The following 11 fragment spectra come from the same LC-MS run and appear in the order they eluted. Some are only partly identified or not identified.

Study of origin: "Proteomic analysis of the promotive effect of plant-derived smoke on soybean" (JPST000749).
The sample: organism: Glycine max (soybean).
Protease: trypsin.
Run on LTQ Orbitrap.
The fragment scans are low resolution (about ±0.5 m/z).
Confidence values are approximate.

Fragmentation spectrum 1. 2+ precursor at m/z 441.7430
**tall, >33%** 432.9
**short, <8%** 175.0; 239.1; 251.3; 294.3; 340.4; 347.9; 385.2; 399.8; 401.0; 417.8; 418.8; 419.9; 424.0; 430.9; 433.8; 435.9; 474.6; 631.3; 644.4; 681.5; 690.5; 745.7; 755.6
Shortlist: {"HTAVVAER": 0.50}
Ion assignments: 239.1 -> b2 | 432.9 -> parent-H2O++ | 644.4 -> y6

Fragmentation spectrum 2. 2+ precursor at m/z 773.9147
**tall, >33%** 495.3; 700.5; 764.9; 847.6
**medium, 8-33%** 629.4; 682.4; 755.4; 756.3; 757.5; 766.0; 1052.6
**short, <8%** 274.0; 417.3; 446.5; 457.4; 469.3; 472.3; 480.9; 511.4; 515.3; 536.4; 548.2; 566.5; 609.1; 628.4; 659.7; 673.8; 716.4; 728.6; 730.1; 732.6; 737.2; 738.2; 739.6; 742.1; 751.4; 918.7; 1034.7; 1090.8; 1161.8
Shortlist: {"ATAAAAATAPPSAPPPGK": 0.90}
Formula: C68H111N19O22
Calculated monoisotopic mass: 1545.8151 Da
Precursor mass error: -0.2 ppm
Matched intensity: 69%
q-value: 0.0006
Ion assignments: 457.4 -> b6 | 495.3 -> y5 | 511.4 -> b7-NH3 | 566.5 -> y6 | 629.4 -> b8 | 682.4 -> b9-H2O | 700.5 -> b9 | 732.6 -> y8-H2O | 764.9 -> parent-H2O++ | 847.6 -> y9 | 918.7 -> y10 | 1034.7 -> b13-H2O | 1052.6 -> b13 | 1090.8 -> y12 | 1161.8 -> y13

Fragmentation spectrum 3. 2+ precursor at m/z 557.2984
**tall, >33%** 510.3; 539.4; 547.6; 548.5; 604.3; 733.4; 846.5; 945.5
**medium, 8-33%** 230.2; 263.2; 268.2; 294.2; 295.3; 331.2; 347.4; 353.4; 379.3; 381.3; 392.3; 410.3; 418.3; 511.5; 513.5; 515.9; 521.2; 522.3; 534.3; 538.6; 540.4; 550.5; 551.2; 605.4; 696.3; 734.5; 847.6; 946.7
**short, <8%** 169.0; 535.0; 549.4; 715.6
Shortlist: {"PAVLEGEATAR": 0.99}
Formula: C47H80N14O17
Calculated monoisotopic mass: 1112.5826 Da
Precursor mass error: -0.3 ppm
Matched intensity: 61%
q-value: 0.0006
Ion assignments: 169.0 -> b2 | 268.2 -> b3 | 347.4 -> y3 | 381.3 -> b4 | 418.3 -> y4 | 510.3 -> b5 | 548.5 -> parent-H2O++ | 604.3 -> y6 | 605.4 -> y6 isotope | 696.3 -> b7 | 733.4 -> y7 | 734.5 -> y7 isotope | 846.5 -> y8 | 847.6 -> y8 isotope | 945.5 -> y9 | 946.7 -> y9 isotope

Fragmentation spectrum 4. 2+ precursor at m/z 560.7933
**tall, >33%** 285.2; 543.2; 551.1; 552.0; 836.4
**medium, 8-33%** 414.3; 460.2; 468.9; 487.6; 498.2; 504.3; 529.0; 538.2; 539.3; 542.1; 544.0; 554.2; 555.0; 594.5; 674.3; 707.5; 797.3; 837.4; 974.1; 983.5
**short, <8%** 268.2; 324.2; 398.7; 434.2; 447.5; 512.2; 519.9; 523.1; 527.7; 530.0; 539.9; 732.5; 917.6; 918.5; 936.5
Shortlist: {"FHELFAQTK": 0.99}
Formula: C53H77N13O14
Calculated monoisotopic mass: 1119.5713 Da
Precursor mass error: +0.7 ppm
Matched intensity: 42%
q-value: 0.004
Ion assignments: 268.2 -> b2-NH3 | 285.2 -> b2 | 414.3 -> b3 | 487.6 -> y8++ | 552.0 -> parent-H2O++ | 594.5 -> y5 | 674.3 -> b5 | 707.5 -> y6 | 836.4 -> y7 | 837.4 -> y7 isotope

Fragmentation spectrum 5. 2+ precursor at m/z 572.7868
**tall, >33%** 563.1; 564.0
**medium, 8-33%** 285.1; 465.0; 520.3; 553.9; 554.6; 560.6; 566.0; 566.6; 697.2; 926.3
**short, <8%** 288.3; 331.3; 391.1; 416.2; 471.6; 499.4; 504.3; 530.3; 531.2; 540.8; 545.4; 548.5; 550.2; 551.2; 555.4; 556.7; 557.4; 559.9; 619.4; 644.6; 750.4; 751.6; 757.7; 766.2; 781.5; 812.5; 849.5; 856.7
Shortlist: {"PVVVADC(cam)GQLS": 0.65}
Ion assignments: 750.4 -> y7 | 926.3 -> b9

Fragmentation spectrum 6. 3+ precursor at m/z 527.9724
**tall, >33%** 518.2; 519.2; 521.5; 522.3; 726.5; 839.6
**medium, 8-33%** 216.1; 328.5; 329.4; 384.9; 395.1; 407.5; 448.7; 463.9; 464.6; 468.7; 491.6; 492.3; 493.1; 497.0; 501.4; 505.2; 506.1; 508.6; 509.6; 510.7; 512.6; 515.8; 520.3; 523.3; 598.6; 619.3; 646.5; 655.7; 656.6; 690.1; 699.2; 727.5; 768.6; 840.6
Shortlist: {"AVDNVNTVIGPALIGK via the M+1 peak": 0.35, "AVDNVNSIIGPALIGK via the M+1 peak": 0.20}
Ion assignments for the first candidate: 384.9 -> y8++ | 407.5 -> b8++ | 463.9 -> b9++ | 492.3 -> b10++ | 501.4 -> y5 | 521.5 -> parent-H2O+++ | 768.6 -> y8

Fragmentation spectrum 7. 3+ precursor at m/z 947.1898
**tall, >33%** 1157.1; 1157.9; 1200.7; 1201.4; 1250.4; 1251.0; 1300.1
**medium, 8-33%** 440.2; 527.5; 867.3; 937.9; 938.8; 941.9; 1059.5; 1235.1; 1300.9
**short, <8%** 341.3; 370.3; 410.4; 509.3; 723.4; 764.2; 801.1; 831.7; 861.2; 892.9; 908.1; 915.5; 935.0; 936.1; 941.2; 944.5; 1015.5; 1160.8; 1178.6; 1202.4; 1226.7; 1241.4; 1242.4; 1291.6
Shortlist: {"LQVVSPVPADIDIANSVEPVHISQIAK": 0.90}
Formula: C127H211N33O40
Calculated monoisotopic mass: 2838.5491 Da
Precursor mass error: -0.5 ppm
Matched intensity: 46%
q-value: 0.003
Ion assignments: 341.3 -> b3 | 440.2 -> b4 | 509.3 -> b5-H2O | 527.5 -> b5 | 723.4 -> b7 | 915.5 -> b18-H2O++ | 1059.5 -> y20++ | 1157.1 -> y22++ | 1200.7 -> y23++ | 1250.4 -> y24++ | 1300.1 -> y25++

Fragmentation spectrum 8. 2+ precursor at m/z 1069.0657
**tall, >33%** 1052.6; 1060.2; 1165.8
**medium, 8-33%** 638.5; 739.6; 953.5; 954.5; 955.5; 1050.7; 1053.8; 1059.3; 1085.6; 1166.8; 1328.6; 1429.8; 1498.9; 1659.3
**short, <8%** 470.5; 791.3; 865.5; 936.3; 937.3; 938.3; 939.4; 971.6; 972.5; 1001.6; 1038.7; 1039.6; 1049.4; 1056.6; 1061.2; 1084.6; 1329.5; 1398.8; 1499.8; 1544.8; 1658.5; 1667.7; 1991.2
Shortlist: {"IFFANN(deam)TYLPSETPAPLLK": 0.85, "IFFAN(deam)NTYLPSETPAPLLK": 0.15}
Formula: C102H153N21O29
Calculated monoisotopic mass: 2136.1143 Da
Precursor mass error: +1.2 ppm
Matched intensity: 72%
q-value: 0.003
Ion assignments for the first candidate: 470.5 -> y4 | 638.5 -> y6 | 739.6 -> y7 | 791.3 -> b7-H2O | 865.5 -> y16++ | 939.4 -> y17++ | 954.5 -> b8-H2O | 972.5 -> b8 | 1052.6 -> y10 | 1053.8 -> y10 isotope | 1060.2 -> parent-H2O++ | 1085.6 -> b9 | 1165.8 -> y11 | 1166.8 -> y11 isotope | 1328.6 -> y12 | 1329.5 -> y12 isotope | 1398.8 -> b12 | 1429.8 -> y13 | 1544.8 -> y14 | 1667.7 -> b15 | 1991.2 -> b18

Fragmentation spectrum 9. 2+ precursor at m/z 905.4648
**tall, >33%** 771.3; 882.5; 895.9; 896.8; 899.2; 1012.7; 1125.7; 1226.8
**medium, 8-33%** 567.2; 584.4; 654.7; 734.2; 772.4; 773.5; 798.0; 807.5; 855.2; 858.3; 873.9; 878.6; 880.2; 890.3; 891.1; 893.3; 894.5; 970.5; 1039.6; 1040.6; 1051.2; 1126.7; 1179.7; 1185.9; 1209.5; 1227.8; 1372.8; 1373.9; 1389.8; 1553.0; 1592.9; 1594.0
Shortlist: {"PC(cam)NLVTLLQGFEGYAK": 0.99}
Formula: C82H128N20O24S
Calculated monoisotopic mass: 1808.9131 Da
Precursor mass error: +1.1 ppm
Matched intensity: 49%
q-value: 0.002
Ion assignments: 567.2 -> y5 or b5-NH3 | 584.4 -> b5 | 771.3 -> y7 | 882.5 -> y8-NH3 | 894.5 -> b8-NH3 | 899.2 -> y8 | 1012.7 -> y9 | 1039.6 -> b9 | 1125.7 -> y10 | 1126.7 -> y10 isotope | 1226.8 -> y11 | 1227.8 -> y11 isotope | 1372.8 -> b12 | 1373.9 -> b12 isotope | 1553.0 -> y14 | 1592.9 -> b14 | 1594.0 -> b14 isotope

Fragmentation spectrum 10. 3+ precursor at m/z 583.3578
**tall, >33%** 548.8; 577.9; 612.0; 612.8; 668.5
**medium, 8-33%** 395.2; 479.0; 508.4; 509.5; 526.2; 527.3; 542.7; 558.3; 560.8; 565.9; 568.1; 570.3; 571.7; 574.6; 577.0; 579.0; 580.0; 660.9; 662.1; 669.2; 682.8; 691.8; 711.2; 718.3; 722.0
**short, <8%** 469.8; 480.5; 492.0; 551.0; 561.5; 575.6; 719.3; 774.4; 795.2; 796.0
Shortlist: {"EAIVLPPFVAIAVRPR": 0.45, "EAIVLPPFVALAVRPR": 0.45}
Ion assignments for the first candidate: 395.2 -> b4-H2O | 526.2 -> b5 | 612.0 -> y11++ | 660.9 -> b13++ | 668.5 -> y12++ | 711.2 -> y6 | 718.3 -> y13++ | 774.4 -> y14++

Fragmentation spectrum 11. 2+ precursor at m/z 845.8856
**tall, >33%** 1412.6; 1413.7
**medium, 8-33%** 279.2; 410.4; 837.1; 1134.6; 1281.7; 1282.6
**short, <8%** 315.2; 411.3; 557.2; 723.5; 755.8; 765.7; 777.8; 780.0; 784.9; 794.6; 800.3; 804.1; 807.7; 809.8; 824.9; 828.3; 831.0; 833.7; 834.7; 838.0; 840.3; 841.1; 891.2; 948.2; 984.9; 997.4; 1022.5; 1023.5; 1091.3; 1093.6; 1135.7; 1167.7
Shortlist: {"LFMLDYHDVFMPY": 0.60}
Ion assignments: 279.2 -> y2 | 410.4 -> y3 | 411.3 -> y3 isotope | 557.2 -> y4 | 837.1 -> parent-H2O++ | 1134.6 -> b9 | 1135.7 -> b9 isotope | 1281.7 -> b10 | 1282.6 -> b10 isotope | 1412.6 -> b11 | 1413.7 -> b11 isotope